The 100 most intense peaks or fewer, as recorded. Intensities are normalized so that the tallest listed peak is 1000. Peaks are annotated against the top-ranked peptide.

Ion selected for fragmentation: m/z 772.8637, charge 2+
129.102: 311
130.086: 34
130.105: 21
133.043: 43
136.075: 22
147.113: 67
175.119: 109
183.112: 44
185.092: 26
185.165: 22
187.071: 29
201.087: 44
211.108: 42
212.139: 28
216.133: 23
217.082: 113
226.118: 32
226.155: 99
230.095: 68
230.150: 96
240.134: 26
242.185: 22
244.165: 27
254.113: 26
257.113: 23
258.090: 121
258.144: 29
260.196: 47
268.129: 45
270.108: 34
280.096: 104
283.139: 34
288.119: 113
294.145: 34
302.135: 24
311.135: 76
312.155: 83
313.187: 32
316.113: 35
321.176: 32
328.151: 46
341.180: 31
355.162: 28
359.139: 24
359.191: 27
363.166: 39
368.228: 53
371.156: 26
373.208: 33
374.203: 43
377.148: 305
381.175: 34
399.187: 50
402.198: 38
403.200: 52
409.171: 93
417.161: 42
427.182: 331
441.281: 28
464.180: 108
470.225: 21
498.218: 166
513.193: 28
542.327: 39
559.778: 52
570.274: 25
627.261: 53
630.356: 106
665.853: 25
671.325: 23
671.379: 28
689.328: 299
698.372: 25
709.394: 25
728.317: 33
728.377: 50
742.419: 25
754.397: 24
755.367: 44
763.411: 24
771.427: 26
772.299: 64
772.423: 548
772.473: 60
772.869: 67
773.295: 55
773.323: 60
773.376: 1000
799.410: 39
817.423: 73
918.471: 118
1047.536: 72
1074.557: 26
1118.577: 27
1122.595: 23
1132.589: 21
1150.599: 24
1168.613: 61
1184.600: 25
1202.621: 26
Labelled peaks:
mz,ion
280.096,y_2
377.148,y_3
464.180,y_4
689.328,y_6
817.423,y_7
918.471,y_8
559.778,y_10++
211.108,b_2
312.155,b_3
427.182,b_4
498.218,b_5
627.261,b_6
359.139,y_3-H2O
799.410,y_7-H2O
294.145,b_3-H2O
409.171,b_4-H2O
183.112,a_2
399.187,a_4
470.225,a_5
772.869,parent++
270.108,TDA-H2O internal
288.119,TDA internal
302.135,AET internal
313.187,PKS internal
316.113,DAE internal
341.180,ETK-H2O internal
359.191,ETK internal
417.161,TDAE internal
441.281,KPKS internal
133.043,C(cam) immonium
Rank 1: [Gln->pyro-Glu]-QVTDAETKPKSPC[Carbamidomethyl]T (very high)
Precursor mass error: -3.9 ppm; Intensity explained: 35%; From protein: Mitotic checkpoint protein BUB3 (BUB3, O43684)

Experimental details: Species of origin: Homo sapiens. Sample conditions: clinical group: histologically normal; time: fetal; material: gut; extract: basic reversed-phase peptide fractionation; method: basic reversed-phase fractionation, LTQ Orbitrap Elite; fraction: 07. These are HCD spectra.